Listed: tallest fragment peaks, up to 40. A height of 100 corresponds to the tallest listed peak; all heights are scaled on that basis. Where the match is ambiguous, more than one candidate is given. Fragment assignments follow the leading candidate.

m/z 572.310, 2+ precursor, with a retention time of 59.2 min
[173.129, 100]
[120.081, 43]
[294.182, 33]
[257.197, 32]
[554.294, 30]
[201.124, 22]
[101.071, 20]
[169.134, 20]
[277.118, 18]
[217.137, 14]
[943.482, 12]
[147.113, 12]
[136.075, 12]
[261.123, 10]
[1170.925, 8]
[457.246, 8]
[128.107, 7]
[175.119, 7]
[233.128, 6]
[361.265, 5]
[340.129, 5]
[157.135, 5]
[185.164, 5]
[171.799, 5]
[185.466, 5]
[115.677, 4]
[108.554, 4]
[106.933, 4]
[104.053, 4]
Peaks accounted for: [(147.113, "y1+"), (294.182, "y2+"), (457.246, "y3+"), (554.294, "y4+"), (201.124, "b2+"), (173.129, "a2+"), (233.128, "PY-CO internal"), (261.123, "PY internal"), (277.118, "FE internal"), (120.081, "imm(F)"), (136.075, "imm(Y)")]
Sequence: TVFELPYFK - very strong
Formula: C58H82N10O14
Calculated mass: 1142.6012 Da
Matched intensity: 64%
Cleavages seen: 5 of 8
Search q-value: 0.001
Protein match: Phosphatidylglycerol lysyltransferase C-terminal domain-containing protein (TPE_0849, S5ZT83)
Precursor neutral mass: 1142.605 Da
Order not shown by the fragments: T1-V2, F3-L5

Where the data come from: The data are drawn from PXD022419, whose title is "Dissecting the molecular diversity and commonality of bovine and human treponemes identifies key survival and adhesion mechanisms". Conditions of this sample: organism: Treponema pedis; material: cell pellet. Enzyme: trypsin. Instrument of acquisition: Q Exactive.